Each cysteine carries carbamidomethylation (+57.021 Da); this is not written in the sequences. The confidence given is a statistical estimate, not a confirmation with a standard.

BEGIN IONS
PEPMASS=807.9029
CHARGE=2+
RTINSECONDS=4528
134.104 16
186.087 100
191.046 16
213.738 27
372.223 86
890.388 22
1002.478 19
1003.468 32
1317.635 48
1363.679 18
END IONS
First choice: ANINSLLDSAEDPQK - 60%
Neutral mass: 1613.791 Da
What each peak is:
372.223 → y3+
1002.478 → y9+
186.087 → b2+

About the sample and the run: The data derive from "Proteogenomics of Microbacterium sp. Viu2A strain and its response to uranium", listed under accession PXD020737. Organism(s): Microbacterium sp. Sample conditions: strain: Viu2A. Enzyme: trypsin. Run on Q Exactive HF.